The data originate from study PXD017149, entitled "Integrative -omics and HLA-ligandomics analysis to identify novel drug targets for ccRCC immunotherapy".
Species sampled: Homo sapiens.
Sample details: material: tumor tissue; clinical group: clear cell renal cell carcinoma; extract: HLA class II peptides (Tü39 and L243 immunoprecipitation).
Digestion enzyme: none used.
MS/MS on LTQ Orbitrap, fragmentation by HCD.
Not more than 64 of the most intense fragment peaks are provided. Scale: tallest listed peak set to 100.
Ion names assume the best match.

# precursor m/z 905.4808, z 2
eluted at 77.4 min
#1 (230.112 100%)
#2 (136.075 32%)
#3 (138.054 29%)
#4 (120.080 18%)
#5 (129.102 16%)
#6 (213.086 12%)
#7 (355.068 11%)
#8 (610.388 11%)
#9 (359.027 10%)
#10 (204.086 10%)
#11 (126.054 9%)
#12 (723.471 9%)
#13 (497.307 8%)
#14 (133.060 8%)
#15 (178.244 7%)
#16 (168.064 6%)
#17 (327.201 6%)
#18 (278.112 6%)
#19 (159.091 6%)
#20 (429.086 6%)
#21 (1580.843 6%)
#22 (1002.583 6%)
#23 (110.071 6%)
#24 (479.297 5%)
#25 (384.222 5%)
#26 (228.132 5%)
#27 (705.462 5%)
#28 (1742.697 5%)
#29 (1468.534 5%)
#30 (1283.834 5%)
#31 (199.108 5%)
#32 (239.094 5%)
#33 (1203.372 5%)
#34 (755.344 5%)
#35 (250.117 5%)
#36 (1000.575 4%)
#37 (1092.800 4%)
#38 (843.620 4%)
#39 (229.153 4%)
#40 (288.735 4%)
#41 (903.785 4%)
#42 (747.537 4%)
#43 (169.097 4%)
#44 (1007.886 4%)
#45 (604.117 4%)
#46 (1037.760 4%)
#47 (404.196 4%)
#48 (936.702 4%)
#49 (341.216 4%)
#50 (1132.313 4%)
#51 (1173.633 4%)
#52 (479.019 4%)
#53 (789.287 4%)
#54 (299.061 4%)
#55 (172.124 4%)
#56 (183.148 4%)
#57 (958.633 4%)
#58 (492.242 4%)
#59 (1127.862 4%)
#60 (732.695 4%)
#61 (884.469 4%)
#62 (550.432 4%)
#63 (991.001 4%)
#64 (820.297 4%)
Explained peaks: y2 230.11; imm(Y) 136.08; imm(F) 120.08; y2-NH3 213.09; b6 610.39; b7 723.47; b5 497.31; y1 133.06; PTK internal 327.20; NY internal 278.11; b14 1580.84; b5-H2O 479.30; b4 384.22; a3 228.13; b7-H2O 705.46; PT internal 199.11; NY-CO internal 250.12; b9 1000.58; LLN internal 341.22; y4 492.24
Suggested sequence: GPTKILLNYFGNYVPN
Reliability: confident, 99%
Calculated mass: 1808.9461 Da; Error: +0.5 ppm; Taxon: Homo sapiens; Neutral mass: 1808.947 Da